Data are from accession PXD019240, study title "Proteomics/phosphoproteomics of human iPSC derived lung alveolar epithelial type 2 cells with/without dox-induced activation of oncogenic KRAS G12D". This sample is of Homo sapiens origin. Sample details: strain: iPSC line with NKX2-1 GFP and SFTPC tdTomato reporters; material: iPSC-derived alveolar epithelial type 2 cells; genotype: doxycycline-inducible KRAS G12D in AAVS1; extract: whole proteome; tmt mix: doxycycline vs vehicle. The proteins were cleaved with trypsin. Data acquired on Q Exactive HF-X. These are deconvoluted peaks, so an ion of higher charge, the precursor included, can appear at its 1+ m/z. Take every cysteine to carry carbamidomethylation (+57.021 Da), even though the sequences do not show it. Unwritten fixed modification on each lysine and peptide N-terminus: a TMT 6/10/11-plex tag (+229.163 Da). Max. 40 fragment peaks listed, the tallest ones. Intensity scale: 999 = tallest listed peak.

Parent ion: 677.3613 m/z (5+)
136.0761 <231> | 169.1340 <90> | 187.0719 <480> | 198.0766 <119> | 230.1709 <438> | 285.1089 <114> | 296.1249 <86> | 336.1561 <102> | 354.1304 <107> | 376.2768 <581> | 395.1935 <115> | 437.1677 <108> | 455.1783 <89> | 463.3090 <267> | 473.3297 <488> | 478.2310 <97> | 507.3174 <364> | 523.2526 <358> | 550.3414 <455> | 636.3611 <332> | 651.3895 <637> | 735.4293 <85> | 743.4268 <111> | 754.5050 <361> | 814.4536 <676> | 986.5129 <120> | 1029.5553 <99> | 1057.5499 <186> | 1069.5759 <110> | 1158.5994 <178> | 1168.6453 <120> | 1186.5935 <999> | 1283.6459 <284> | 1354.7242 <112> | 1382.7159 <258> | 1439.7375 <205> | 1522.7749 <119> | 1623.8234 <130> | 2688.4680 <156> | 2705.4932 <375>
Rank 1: LREDENAEPVGTTYQKTDAAVEMK (confidence 0.90)
Modifications: only the fixed ones
Monoisotopic mass: 3381.7695 Da
Error: +0.2 ppm
Explained intensity: 47%
Backbone bonds with an ion: 11 of 23
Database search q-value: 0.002
Observed mass: 3381.770 Da
Order taken from the database: L1-D4, E5-N6, T12-A20
Assignments:
136.0761 <231> "Imm-Y" | 169.1340 <90> "?" | 187.0719 <480> "?" | 198.0766 <119> "?" | 230.1709 <438> "intact tag" | 285.1089 <114> "?" | 296.1249 <86> "?" | 336.1561 <102> "?" | 354.1304 <107> "?" | 376.2768 <581> "y1" | 395.1935 <115> "?" | 437.1677 <108> "?" | 455.1783 <89> "?" | 463.3090 <267> "?" | 473.3297 <488> "?" | 478.2310 <97> "?" | 507.3174 <364> "y2" | 523.2526 <358> "?" | 550.3414 <455> "?" | 636.3611 <332> "y3" | 651.3895 <637> "?" | 735.4293 <85> "y4" | 743.4268 <111> "b4" | 754.5050 <361> "?" | 814.4536 <676> "?" | 986.5129 <120> "b6" | 1029.5553 <99> "a7" | 1057.5499 <186> "b7" | 1069.5759 <110> "?" | 1158.5994 <178> "a8" | 1168.6453 <120> "?" | 1186.5935 <999> "b8" | 1283.6459 <284> "b9" | 1354.7242 <112> "a10" | 1382.7159 <258> "b10" | 1439.7375 <205> "b11" | 1522.7749 <119> "b12-H2O" | 1623.8234 <130> "b13-H2O" | 2688.4680 <156> "?" | 2705.4932 <375> "?"